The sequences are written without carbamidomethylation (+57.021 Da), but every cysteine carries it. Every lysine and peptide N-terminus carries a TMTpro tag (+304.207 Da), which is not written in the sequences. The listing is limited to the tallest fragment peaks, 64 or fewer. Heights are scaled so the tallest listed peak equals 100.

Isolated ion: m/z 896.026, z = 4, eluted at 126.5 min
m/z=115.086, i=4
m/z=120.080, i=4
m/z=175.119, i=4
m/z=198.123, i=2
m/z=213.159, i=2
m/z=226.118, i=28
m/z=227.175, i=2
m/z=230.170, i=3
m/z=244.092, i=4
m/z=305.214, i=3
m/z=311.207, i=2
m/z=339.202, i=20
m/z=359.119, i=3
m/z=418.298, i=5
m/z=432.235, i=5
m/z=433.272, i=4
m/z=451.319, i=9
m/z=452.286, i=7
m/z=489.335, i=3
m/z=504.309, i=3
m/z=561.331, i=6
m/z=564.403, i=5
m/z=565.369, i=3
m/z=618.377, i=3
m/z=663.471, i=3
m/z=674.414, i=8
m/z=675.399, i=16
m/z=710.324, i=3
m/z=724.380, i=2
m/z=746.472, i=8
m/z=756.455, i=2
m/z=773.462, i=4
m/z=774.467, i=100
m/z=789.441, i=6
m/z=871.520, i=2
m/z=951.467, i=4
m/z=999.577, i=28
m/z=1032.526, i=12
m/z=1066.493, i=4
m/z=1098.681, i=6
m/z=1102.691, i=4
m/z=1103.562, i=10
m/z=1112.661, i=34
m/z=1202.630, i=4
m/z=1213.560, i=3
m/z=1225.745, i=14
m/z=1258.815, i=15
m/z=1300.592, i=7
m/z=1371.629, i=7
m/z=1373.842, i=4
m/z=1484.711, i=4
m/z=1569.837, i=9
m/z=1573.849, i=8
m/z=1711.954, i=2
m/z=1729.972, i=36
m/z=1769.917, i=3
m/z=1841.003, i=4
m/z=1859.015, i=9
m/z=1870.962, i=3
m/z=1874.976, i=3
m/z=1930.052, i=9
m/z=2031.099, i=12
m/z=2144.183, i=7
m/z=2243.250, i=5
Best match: IAEGVPQLLIVLTAEPSGDDVRGPSVVLK, 99%
PTMs: only the fixed ones; Matched intensity: 72%; Cleavages seen: 20 of 28; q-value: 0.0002; Species: Mus musculus; Measured neutral mass: 3580.075 Da
Peak assignments: 198.123 = internal-PQ-CO | 213.159 = internal-IV | 226.118 = internal-PQ | 227.175 = internal-LL | 305.214 = tag ion | 339.202 = internal-PQL | 418.298 = b1 | 451.319 = y1 | 452.286 = internal-PQLL | 489.335 = b2 | 564.403 = y2 | 565.369 = internal-PQLLI | 618.377 = b3 | 663.471 = y3 | 675.399 = b4 | 746.472 = a5 | 756.455 = b5-H2O | 774.467 = b5 | 871.520 = b6 | 999.577 = b7 | 1112.661 = b8 | 1225.745 = b9 | 1258.815 = y9 | 1373.842 = y10 | 1711.954 = y14-H2O | 1729.972 = y14 | 1841.003 = y15-H2O | 1859.015 = y15 | 1930.052 = y16 | 2031.099 = y17 | 2144.183 = y18 | 2243.250 = y19

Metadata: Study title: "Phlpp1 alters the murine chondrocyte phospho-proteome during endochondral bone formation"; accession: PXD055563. Material from Mus musculus was analysed. Recorded for this sample: material: chondrocytes; extract: total protein (unenriched); fraction: 03. Enzyme: trypsin. Data were collected on Orbitrap Fusion Lumos.